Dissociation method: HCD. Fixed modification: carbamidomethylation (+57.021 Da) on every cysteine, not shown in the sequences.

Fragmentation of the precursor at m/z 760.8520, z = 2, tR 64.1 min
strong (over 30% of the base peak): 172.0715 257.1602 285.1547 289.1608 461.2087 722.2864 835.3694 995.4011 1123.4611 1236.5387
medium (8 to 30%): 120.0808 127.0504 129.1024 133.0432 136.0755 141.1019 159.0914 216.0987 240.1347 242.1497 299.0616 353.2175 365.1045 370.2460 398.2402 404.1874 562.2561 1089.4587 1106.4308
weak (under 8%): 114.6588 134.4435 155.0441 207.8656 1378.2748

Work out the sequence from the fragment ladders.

The 2+ precursor ion, m/z 760.8520, has neutral mass 1519.689 Da.

y series from the C-terminal end, starting value H2O + H+ (19.018):
y? 289.1608: +270.1430 = a gap that fits N + R (order open)
y? 404.1874: +115.0266 = tentatively D
y? 461.2087: +57.0213 = G
y? 562.2561: +101.0474 = T
y? 722.2864: +160.0303 = C(+57.02)
y? 835.3694: +113.0830 = L/I
y? 995.4011: +160.0317 = C(+57.02)
y? 1123.4611: +128.0600 = Q
y? 1236.5387: +113.0776 = L/I
Difference between MH+ and the last y ion: 284.16 = a gap that fits Q + R (order open)

b ions, from the N-terminus, starting at a proton (1.007):
b2 172.0715: +171.0642 = a gap that fits G + N (order open)
b3 285.1547: +113.0832 = L/I
b4 398.2402: +113.0855 = L/I

Together the steps give (171.0642 Da)LLQCLCTG(115.0266 Da)(270.1430 Da), with each open stretch written as its mass. L = Leu or Ile.

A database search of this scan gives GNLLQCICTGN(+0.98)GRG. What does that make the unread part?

GN accounts for the 171.0642 gap (calc. 171.064).
N(+0.98) accounts for the 115.0266 gap (calc. 115.027).
GRG accounts for the 270.1430 gap (calc. 270.144).
Its calculated mass is 1519.687 Da, and the precursor gives 1519.689.

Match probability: 99%
What each peak is:
| m/z | ion |
|---|---|
| 133.04 | Imm-C(cam) |
| 155.04 | b2-NH3 |
| 172.07 | b2 |
| 242.15 | int(LQ) |
| 257.16 | a3 |
| 285.15 | b3 |
| 289.16 | y3 |
| 370.25 | a4 |
| 398.24 | b4 |
| 404.19 | y4 |
| 461.21 | y5 |
| 562.26 | y6 |
| 722.29 | y7 |
| 835.37 | y8 |
| 995.40 | y9 |
| 1106.43 | y10-NH3 |
| 1123.46 | y10 |
| 1236.54 | y11 |